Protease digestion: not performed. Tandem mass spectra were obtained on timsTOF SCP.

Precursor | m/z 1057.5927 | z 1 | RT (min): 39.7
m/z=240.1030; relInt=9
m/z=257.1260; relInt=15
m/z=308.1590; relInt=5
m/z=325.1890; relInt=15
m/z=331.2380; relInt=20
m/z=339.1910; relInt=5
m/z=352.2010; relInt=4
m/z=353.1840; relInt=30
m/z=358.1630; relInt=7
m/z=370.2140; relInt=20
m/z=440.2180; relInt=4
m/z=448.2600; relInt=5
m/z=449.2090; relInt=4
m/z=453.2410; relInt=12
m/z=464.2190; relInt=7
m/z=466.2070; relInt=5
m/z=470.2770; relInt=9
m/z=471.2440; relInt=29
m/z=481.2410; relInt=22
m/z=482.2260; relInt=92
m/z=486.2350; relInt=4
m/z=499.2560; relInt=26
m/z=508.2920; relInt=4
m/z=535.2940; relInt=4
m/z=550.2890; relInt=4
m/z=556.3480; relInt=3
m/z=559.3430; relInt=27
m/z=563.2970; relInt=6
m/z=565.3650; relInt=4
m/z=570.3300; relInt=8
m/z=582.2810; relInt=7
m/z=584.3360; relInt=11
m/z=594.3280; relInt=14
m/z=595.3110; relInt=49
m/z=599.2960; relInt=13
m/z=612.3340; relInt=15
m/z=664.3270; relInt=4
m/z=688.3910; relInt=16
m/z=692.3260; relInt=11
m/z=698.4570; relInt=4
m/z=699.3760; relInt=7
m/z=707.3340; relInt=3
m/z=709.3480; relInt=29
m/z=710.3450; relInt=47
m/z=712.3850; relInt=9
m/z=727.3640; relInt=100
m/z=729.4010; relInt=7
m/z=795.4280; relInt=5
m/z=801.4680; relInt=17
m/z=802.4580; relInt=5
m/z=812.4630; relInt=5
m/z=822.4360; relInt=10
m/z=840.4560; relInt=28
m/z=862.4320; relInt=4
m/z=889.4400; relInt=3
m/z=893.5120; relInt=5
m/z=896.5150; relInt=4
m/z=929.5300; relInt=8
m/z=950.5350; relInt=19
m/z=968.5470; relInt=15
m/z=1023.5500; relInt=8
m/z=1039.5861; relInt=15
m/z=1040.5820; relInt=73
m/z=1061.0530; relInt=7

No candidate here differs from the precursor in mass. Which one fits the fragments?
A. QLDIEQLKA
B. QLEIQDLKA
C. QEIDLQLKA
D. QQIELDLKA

Best fit: D

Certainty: 0.99
Annotation:
331.2380	y3
559.3430	y5
688.3910	y6
801.4680	y7
929.5300	y8
257.1260	b2
370.2140	b3
499.2560	b4
612.3340	b5
727.3640	b6
840.4560	b7
968.5470	b8
481.2410	b4-18
482.2260	b4-17
594.3280	b5-18
595.3110	b5-17
709.3480	b6-18
710.3450	b6-17
822.4360	b7-18
950.5350	b8-18
584.3360	a5
699.3760	a6
812.4630	a7
1039.5861	precursor-18
1040.5820	precursor-17
358.1630	internal-ELD
471.2440	internal-IELD
802.4580	y7 M+1